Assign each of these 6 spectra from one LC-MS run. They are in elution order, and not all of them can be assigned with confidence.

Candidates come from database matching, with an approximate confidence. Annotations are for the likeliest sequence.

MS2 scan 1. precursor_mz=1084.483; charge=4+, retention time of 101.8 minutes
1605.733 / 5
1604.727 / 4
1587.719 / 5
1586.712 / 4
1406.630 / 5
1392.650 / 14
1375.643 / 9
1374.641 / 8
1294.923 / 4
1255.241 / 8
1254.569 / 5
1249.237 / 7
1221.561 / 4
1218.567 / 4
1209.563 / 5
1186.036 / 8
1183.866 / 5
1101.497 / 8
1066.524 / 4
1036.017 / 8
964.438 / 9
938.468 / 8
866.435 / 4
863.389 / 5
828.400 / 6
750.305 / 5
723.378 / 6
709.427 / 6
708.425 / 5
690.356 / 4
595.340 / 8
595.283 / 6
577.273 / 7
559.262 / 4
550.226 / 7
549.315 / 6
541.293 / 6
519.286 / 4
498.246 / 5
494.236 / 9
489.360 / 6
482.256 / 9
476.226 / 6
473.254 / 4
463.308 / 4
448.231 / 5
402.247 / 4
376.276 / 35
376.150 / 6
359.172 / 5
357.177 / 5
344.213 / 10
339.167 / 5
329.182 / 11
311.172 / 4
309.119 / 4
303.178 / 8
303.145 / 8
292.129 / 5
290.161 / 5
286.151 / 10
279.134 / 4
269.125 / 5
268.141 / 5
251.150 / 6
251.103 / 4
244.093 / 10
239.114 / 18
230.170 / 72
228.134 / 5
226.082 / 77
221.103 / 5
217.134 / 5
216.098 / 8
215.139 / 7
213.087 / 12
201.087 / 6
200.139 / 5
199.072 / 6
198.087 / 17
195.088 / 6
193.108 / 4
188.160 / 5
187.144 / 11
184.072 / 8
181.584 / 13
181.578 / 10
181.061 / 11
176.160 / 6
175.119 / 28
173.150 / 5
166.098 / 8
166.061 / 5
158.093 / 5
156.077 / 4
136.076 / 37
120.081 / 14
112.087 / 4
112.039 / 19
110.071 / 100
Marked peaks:
y1 +R: 175.119
y2 +Q: 303.178
y3 +V: 402.247
y4 +F: 549.315
y6 +SS: 723.378
y8 +SQ: 938.468
y9 +Q: 1066.524
y11 +YY: 1392.650
y13 +PD: 1604.727
b2 +(ac)-SN: 244.093
b3 +I: 357.177
b4 +H: 494.236
b5 +T: 595.283
y1-NH3: 158.093
y2-NH3: 286.151
y11-H2O: 1374.641
y13-H2O: 1586.712
y13-NH3: 1587.719
y20-NH3(2+): 1209.563
b2-H2O: 226.082
b3-H2O: 339.167
b4-H2O: 476.226
b5-H2O: 577.273
b6-H2O: 690.356
a2: 216.098
a3: 329.182
internal TL-CO: 187.144
internal NI-CO: 200.139
internal AE: 201.087
internal PD: 213.087
internal TL: 215.139
internal HT-H2O: 221.103
internal NI: 228.134
internal HT: 239.114
internal IH: 251.150
internal YQ: 292.129
internal PFN: 359.172
internal PDY: 376.150
internal YRDD: 550.226
Imm-H: 110.071
Imm-R-NH3: 112.087
Imm-F: 120.081
Imm-Y: 136.076
y11-H2O iso1: 1375.643
y13 iso1: 1605.733
Ranked matches:
1. (ac)-SNIHTLAEYRDDY(ph)AENTPFNRTPDYYQSQSSFVQR 40%
2. (ac)-SNIHTLAEY(ph)RDDYAENTPFNRTPDYYQSQSSFVQR 30%
3. (ac)-SNIHTLAEYRDDYAENT(ph)PFNRTPDYYQSQSSFVQR 5%
These differ only in where the modification sits.

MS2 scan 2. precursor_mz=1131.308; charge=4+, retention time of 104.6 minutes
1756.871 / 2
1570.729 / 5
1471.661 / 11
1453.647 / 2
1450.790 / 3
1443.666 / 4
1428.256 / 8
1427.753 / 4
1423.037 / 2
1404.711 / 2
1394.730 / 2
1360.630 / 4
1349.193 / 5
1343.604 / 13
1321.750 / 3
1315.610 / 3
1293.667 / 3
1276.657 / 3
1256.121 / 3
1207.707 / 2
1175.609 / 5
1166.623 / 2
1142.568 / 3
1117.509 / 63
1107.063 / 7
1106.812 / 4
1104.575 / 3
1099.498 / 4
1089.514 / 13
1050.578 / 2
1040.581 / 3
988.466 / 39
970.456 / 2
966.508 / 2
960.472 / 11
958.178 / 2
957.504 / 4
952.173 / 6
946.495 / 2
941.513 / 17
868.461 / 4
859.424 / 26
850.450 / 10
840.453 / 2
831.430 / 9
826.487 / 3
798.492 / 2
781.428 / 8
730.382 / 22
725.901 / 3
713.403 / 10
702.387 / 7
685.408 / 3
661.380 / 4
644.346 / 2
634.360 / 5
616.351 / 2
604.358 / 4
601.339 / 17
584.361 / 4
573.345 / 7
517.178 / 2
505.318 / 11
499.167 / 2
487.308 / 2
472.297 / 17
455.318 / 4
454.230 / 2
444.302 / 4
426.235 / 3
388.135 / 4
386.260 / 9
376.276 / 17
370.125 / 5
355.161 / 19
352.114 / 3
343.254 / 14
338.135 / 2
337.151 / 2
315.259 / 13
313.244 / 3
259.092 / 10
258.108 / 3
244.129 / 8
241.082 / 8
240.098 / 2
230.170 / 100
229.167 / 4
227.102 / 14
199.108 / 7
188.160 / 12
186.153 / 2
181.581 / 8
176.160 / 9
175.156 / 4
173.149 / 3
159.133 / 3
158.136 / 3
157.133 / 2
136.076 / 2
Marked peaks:
y1 +K(tmt): 376.276
y2 +E: 505.318
y3 +E: 634.360
y4 +F: 781.428
b1 +(tmt)-I: 343.254
b2 +E: 472.297
b3 +E: 601.339
b4 +E: 730.382
b5 +E: 859.424
b6 +E: 988.466
b7 +E: 1117.509
b9 +PE: 1343.604
b10 +Q: 1471.661
b11 +V: 1570.729
b17(2+): 1256.121
y2-H2O: 487.308
y3-H2O: 616.351
y5-H3PO4: 850.450
y6-H3PO4: 1207.707
y6-H3PO4(2+): 604.358
y6-H2O(2+): 644.346
y7-H3PO4: 1321.750
y7-H3PO4(2+): 661.380
y8-H3PO4: 1450.790
y8-H3PO4(2+): 725.901
y10-H3PO4(2+): 840.453
y12-H3PO4(2+): 957.504
y18-H3PO4(2+): 1427.753
b6-H2O: 970.456
b7-H2O: 1099.498
b10-H2O: 1453.647
a1: 315.259
a2: 444.302
a3: 573.345
a4: 702.387
a5: 831.430
a6: 960.472
a7: 1089.514
a9: 1315.610
a10: 1443.666
precursor-H3PO4(4+): 1106.812
internal EP-CO: 199.108
internal EP: 227.102
internal EQ-H2O: 240.098
internal EE-H2O: 241.082
internal EQ: 258.108
internal EE: 259.092
internal PEQ-H2O: 337.151
internal PEQ: 355.161
internal EEE-H2O: 370.125
internal EEE: 388.135
internal PEQV: 454.230
internal PK(tmt): 455.318
internal EEEE: 517.178
internal PK(tmt)E: 584.361
internal PK(tmt)EE: 713.403
internal PK(tmt)EEI: 826.487
internal PK(tmt)EEID: 941.513
Imm-Y: 136.076
cleaved tag: 230.170
precursor-H3PO4(4+) iso1: 1107.063
y18-H3PO4(2+) iso1: 1428.256
Ranked matches:
1. (tmt)-IEEEEEEPEQVPK(tmt)EEIDYATQENK(tmt)S(ph)FEEK(tmt) 99%
Monoisotopic mass: 4521.2023 Da | Organism: Plasmodium falciparum

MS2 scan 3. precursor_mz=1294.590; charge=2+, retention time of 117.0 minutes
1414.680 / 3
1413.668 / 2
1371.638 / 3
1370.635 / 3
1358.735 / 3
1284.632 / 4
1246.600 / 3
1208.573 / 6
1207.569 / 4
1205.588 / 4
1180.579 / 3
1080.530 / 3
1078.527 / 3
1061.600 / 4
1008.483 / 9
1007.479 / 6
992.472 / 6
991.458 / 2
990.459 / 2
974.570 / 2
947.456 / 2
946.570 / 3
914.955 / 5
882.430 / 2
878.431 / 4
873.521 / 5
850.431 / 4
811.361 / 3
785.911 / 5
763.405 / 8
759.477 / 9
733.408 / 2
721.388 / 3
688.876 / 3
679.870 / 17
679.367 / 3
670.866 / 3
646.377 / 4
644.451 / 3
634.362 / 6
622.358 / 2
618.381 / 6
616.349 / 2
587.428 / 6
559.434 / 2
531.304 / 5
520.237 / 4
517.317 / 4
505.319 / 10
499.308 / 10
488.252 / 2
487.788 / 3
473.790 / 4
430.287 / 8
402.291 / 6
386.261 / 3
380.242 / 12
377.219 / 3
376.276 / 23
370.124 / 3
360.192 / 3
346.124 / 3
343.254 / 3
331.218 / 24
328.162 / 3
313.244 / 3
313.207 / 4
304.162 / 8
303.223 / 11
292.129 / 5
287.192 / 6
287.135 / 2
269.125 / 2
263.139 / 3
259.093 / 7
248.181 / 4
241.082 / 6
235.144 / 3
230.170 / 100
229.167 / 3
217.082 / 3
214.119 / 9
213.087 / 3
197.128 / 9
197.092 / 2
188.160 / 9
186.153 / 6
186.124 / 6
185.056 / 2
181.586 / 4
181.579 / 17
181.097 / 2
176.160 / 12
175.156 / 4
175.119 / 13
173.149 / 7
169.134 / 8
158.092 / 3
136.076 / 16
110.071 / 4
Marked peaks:
y1 +R: 175.119
y2 +E: 304.162
y4 +SE: 520.237
y6 +YQ: 811.361
y8 +PV: 1007.479
b1 +(tmt)-T: 331.218
b2 +V: 430.287
b3 +S: 517.317
y1-NH3: 158.092
y2-NH3: 287.135
y8-NH3: 990.459
b3-H2O: 499.308
b4-H2O: 646.377
b5-H3PO4: 733.408
b8-H3PO4: 1078.527
b9-H3PO4: 1207.569
b10-H3PO4: 1370.635
a1: 303.223
a2: 402.291
internal SEE: 346.124
internal PVY: 360.192
internal PVYQ: 488.252
Imm-Y: 136.076
cleaved tag: 230.170
y8-NH3 iso1: 991.458
b9-H3PO4 iso1: 1208.573
b10-H3PO4 iso1: 1371.638
Ranked matches:
1. (tmt)-TVSFS(ph)SEEEYIPVYQSEER 50%
2. (tmt)-TVSFSS(ph)EEEYIPVYQSEER 30%
3. (tmt)-TVS(ph)FSSEEEYIPVYQSEER 20%
These differ only in where the modification sits.
Organism: Plasmodium falciparum

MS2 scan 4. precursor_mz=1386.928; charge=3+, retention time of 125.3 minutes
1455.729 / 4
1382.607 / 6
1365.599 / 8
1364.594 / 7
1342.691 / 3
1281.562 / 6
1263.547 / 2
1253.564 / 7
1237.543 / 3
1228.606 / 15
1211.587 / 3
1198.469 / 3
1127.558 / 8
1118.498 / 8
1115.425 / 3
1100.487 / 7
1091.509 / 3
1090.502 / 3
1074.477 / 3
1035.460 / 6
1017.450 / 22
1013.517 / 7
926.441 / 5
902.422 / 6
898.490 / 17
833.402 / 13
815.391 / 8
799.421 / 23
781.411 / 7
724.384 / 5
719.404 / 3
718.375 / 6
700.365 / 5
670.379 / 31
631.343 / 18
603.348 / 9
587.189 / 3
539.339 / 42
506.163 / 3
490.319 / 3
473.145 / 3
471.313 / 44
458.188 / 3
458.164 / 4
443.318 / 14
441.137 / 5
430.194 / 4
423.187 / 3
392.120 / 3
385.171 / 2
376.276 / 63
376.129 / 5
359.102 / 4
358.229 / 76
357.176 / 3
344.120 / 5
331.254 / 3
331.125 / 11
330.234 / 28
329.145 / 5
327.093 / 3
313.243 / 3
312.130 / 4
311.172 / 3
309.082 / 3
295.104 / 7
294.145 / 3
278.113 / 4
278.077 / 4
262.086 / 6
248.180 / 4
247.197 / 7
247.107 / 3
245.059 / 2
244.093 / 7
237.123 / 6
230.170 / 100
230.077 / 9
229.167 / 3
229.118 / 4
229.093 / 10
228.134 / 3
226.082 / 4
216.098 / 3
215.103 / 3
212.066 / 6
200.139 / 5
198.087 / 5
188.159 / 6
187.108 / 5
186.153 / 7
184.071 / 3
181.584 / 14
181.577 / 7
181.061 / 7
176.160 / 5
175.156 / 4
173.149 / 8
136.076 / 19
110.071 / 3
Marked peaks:
y1 +K(tmt): 376.276
y2 +Y: 539.339
y3 +M: 670.379
y4 +E: 799.421
y5 +V: 898.490
y6 +D: 1013.517
y7 +N: 1127.558
y8 +T: 1228.606
y10 +NI: 1455.729
b1 +(tmt)-Q: 358.229
b2 +I: 471.313
b3 +C(cam): 631.343
b4 +S: 718.375
b5 +D: 833.402
b7 +S(ph)D: 1115.425
y4-H2O: 781.411
y8-NH3: 1211.587
b4-H2O: 700.365
b5-H2O: 815.391
b6-H3PO4: 902.422
b7-H3PO4: 1017.450
b8-H3PO4: 1118.498
b8-H2O: 1198.469
b9-H3PO4: 1281.562
b10-H3PO4: 1382.607
a1: 330.234
a2: 443.318
a3: 603.348
precursor-CH4SO(3+): 1365.599
internal DV-CO: 187.108
internal TN-H2O: 198.087
internal NI-CO: 200.139
internal DV: 215.103
internal TN: 216.098
internal EN-H2O: 226.082
internal NI: 228.134
internal NN: 229.093
internal VE: 229.118
internal ND: 230.077
internal EN: 244.093
internal NM(ox): 262.086
internal YN: 278.113
internal NDV: 329.145
internal TND: 331.125
internal NND: 344.120
internal ENI: 357.176
internal NNM(ox): 376.129
internal TNDV: 430.194
internal NNND: 458.164
internal NDVE: 458.188
Imm-Y: 136.076
cleaved tag: 230.170
Ranked matches:
1. (tmt)-QIC(cam)SDS(ph)DTYTYNNM(ox)NNNDVENITNDVEMYK(tmt) 80%
2. (tmt)-QIC(cam)SDSDT(ph)YTYNNM(ox)NNNDVENITNDVEMYK(tmt) 15%
These differ only in where the modification sits.
Organism: Plasmodium falciparum

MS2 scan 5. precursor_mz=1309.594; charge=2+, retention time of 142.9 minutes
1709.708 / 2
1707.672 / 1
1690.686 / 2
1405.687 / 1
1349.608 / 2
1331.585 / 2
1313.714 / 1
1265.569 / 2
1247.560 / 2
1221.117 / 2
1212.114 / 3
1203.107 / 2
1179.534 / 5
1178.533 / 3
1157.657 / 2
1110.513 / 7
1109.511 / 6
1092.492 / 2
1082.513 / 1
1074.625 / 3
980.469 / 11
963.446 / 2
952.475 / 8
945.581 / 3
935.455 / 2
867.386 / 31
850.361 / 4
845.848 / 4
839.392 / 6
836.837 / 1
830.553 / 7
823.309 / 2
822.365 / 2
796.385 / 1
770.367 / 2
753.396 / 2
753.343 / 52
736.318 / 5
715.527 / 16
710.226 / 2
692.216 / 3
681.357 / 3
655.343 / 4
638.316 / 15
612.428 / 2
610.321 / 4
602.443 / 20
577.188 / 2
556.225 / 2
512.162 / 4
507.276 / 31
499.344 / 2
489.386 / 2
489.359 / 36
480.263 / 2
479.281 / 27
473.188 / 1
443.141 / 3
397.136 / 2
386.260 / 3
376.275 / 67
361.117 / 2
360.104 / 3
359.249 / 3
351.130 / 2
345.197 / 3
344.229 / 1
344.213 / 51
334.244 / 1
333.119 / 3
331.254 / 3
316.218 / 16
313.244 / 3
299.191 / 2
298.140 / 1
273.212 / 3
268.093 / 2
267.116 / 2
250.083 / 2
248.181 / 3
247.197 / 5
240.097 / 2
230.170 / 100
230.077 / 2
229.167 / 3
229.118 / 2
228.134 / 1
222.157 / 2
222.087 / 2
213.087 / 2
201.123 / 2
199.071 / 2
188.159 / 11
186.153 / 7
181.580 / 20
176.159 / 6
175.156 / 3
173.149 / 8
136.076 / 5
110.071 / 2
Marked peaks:
y1 +K(tmt): 376.275
y2 +I: 489.359
y3 +I: 602.443
y4 +I: 715.527
y5 +D: 830.553
y6 +D: 945.581
y7 +E: 1074.625
b1 +(tmt)-N: 344.213
b2 +Y: 507.276
b3 +M: 638.316
b4 +D: 753.343
b5 +N: 867.386
b6 +L: 980.469
b7 +E: 1109.511
y1-NH3: 359.249
y8-H3PO4: 1157.657
b4-NH3: 736.318
b5-NH3: 850.361
b6-NH3: 963.446
b7-NH3: 1092.492
b8-H3PO4: 1178.533
b9-H3PO4: 1265.569
a1: 316.218
a2: 479.281
a3: 610.321
a5: 839.392
a6: 952.475
internal DI-CO: 201.123
internal NL: 228.134
internal DI: 229.118
internal DN: 230.077
internal EDD: 360.104
internal MDN: 361.117
internal EDDI: 473.188
Imm-Y: 136.076
cleaved tag: 230.170
b7 iso1: 1110.513
Ranked matches:
1. (tmt)-NYMDNLES(ph)ST(ph)EDDIIIK(tmt) 65%
2. (tmt)-NYMDNLESS(ph)T(ph)EDDIIIK(tmt) 25%
3. (tmt)-NYMDNLES(ph)S(ph)TEDDIIIK(tmt) 5%
These differ only in where the modification sits.
Organism: Plasmodium falciparum

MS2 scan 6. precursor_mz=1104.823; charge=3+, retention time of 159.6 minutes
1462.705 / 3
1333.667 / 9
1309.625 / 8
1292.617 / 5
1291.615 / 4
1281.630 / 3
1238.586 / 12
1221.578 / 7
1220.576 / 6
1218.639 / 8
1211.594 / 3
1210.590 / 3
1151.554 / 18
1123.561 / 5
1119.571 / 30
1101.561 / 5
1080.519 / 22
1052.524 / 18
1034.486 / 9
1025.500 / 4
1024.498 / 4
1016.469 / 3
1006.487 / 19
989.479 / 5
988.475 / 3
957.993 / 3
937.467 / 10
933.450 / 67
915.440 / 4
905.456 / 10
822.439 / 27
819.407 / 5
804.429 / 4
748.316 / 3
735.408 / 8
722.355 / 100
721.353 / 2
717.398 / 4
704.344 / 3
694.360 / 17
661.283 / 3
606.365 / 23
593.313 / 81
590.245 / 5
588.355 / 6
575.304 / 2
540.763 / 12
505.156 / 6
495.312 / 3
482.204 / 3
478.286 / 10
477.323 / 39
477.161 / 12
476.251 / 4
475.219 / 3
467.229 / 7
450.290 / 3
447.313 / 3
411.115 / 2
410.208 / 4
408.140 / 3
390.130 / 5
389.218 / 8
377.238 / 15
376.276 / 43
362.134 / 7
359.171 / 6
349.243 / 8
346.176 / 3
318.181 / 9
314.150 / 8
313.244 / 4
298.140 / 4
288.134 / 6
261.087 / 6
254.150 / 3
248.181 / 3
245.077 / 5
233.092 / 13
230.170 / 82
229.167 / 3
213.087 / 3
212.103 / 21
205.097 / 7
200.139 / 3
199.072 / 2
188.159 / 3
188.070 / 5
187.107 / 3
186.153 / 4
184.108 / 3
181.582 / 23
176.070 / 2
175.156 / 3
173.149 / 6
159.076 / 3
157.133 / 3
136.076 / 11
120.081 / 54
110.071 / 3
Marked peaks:
y1 +K(tmt): 376.276
y2 +T: 477.323
y3 +E: 606.365
y4 +E: 735.408
y5 +S: 822.439
y6 +D: 937.467
b1 +(tmt)-F: 377.238
b2 +T: 478.286
b3 +D: 593.313
b4 +E: 722.355
b5 +P: 819.407
b6 +N: 933.450
b7 +F: 1080.519
b8 +A: 1151.554
b9 +S: 1238.586
b10 +A: 1309.625
y3-H2O: 588.355
y4-H2O: 717.398
y5-H2O: 804.429
y7-H3PO4: 1006.487
y8-H3PO4: 1119.571
y9-H3PO4: 1218.639
y10-H3PO4: 1333.667
y11-H3PO4: 1462.705
b3-H2O: 575.304
b4-H2O: 704.344
b6-H2O: 915.440
b9-H2O: 1220.576
b10-H2O: 1291.615
a1: 349.243
a2: 450.290
a4: 694.360
a6: 905.456
a7: 1052.524
a8: 1123.561
a9: 1210.590
a10: 1281.630
internal AS: 159.076
internal PN-CO: 184.108
internal PN: 212.103
internal DE: 245.077
internal PNF: 359.171
internal YED-H2O: 390.130
internal YED: 408.140
Imm-F: 120.081
Imm-Y: 136.076
cleaved tag: 230.170
a9 iso1: 1211.594
b9-H2O iso1: 1221.578
b10-H2O iso1: 1292.617
Ranked matches:
1. (tmt)-FTDEPNFASAIS(ph)YEDVLS(ph)DSEETK(tmt) 85%
2. (tmt)-FTDEPNFASAISY(ph)EDVLS(ph)DSEETK(tmt) 15%
These differ only in where the modification sits.
Monoisotopic mass: 3311.4453 Da | Organism: Plasmodium falciparum

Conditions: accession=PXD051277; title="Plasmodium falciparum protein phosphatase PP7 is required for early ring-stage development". Source organism: Plasmodium falciparum 3D7. Recorded for this sample: strain: 3D7 DiCre PP7-HA:loxP; material: schizonts (saponin-lysed parasite pellet); medium: RPMI 1640 with Albumax II in human erythrocytes; extract: SMOAC phosphopeptide enrichment, basic reversed-phase fractionation; tmt channels: vehicle (DMSO) vs rapamycin-induced PP7 disruption, 5 each; fraction: fraction 4. Proteins were subjected to digestion with trypsin. Note that the data were acquired on Orbitrap Eclipse with HCD fragmentation.